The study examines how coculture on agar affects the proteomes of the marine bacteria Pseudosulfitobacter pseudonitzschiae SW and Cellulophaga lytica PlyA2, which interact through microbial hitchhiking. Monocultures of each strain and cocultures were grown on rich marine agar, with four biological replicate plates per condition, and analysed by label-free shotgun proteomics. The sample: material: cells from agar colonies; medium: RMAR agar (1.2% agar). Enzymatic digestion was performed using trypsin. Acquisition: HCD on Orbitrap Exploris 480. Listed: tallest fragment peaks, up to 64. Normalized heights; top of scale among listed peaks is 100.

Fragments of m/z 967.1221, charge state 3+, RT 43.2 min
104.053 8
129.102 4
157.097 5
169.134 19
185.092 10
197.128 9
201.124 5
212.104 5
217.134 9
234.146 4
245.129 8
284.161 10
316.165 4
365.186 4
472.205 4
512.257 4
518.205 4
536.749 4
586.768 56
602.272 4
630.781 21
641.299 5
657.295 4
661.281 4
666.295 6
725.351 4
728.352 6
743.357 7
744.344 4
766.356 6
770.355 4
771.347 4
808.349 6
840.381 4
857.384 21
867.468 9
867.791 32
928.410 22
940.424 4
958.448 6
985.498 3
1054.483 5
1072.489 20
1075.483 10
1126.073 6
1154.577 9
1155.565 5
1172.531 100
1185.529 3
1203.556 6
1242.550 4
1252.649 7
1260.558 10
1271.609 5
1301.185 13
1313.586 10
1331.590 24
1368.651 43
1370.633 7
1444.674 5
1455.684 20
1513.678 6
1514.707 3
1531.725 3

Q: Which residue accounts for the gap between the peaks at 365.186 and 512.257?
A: Observed 147.071, residue mass 147.068, matched to phenylalanine (F).

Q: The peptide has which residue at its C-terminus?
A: Lysine [K].

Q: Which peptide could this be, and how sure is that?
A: IGEGDTGLNTGGMGAISPVPFASEEFMSK
Posterior probability: 99%
Alternatives: -

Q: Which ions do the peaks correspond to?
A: 104.05: immonium M | 129.10: y1-H2O+ | 157.10: internal SP-CO | 169.13: internal PV-CO | 185.09: internal SP | 197.13: internal PV | 201.12: internal IS | 217.13: internal PF-CO | 234.15: y2+ | 245.13: internal PF | 284.16: internal SPV | 316.17: internal PFA | 365.19: y3+ | 472.21: b5+ | 512.26: y4+ | 586.77: y10++ | 641.30: y5+ | 661.28: internal PFASEE | 725.35: b8-H2O+ | 728.35: y13++ | 743.36: b8+ | 840.38: b9-NH3+ | 928.41: y8+ | 958.45: b10+ | 1054.48: b12-H2O+ | 1072.49: b12+ | 1075.48: y9+ | 1172.53: y10+ | 1185.53: b13-H2O+ | 1242.55: b14-H2O+ | 1260.56: b14+ | 1271.61: y11+ | 1313.59: b15-H2O+ | 1331.59: b15+ | 1368.65: y12+ | 1444.67: b16+ | 1455.68: y13+ | 1513.68: b17-H2O+ | 1531.73: b17+

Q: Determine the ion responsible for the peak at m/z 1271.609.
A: At m/z 1271.609: y11+, corresponding to the last 11 residues (VPFASEEFMSK), charge 1+.

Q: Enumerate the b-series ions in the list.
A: b5, b8, b10, b12, b14, b15, b16 and b17.